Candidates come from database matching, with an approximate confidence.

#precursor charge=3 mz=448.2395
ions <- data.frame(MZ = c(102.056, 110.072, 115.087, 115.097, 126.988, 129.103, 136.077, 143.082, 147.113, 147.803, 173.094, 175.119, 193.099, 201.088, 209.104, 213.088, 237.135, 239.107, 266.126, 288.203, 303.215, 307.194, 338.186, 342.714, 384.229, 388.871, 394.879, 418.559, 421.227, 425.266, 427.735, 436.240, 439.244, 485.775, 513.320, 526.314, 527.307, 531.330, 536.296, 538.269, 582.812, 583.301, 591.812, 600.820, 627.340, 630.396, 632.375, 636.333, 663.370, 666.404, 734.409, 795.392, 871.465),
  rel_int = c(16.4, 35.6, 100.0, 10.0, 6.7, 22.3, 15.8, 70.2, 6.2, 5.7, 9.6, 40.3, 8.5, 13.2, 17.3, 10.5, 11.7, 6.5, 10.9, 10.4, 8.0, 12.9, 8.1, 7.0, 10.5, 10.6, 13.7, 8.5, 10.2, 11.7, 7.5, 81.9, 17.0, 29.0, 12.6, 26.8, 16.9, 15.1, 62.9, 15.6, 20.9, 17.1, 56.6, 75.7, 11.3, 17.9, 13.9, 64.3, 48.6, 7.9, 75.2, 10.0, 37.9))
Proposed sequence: AAETVHAHTHLR
Posterior probability: 0.99
PTMs: none
Precursor error: +4.8 ppm
Explained intensity: 72%
Bond coverage: 11 of 11
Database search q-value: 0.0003
Precursor neutral mass: 1341.697 Da
Termini: one end was not made by the enzyme
Fragment assignments: [(175.119, "y1+"), (288.203, "y2+"), (425.266, "y3+"), (526.314, "y4+"), (663.370, "y5+"), (734.409, "y6+"), (871.465, "y7+"), (436.240, "y7++"), (485.775, "y8++"), (536.296, "y9++"), (600.820, "y10++"), (636.333, "y11++"), (143.082, "b2+"), (591.812, "y10-H2O++"), (627.340, "y11-H2O++"), (115.087, "a2+"), (173.094, "int. AE-CO"), (201.088, "int. AE"), (209.104, "int. HA"), (237.135, "int. VH"), (338.186, "int. TVH"), (102.056, "imm E"), (110.072, "imm H")]

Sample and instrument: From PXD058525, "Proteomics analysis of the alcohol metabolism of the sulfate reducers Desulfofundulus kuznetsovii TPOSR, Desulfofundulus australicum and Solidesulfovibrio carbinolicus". Label-free proteomics of sulfate-reducing bacteria grown on different alcohols as electron donors, with lactate as a non-alcohol control, to identify the alcohol dehydrogenases and aldehyde oxidoreductases used. Desulfofundulus kuznetsovii TPOSR was grown on methanol, ethanol, propanediols, butanol, pentanol and heptanol, with and without cobalt and vitamin B12. Desulfofundulus australicum and Solidesulfovibrio carbinolicus were grown on methanol, ethanol and lactate, in biological triplicates. The sample: material: cells; genotype: wild type; treatment: electron donor: ethanol; dose: 20 mM; medium: sulfate basal medium with cobalt and vitamin B12; time: mid-exponential phase. Proteins were proteolysed with trypsin. MS instrument: Orbitrap Exploris 480 | fragmentation: HCD.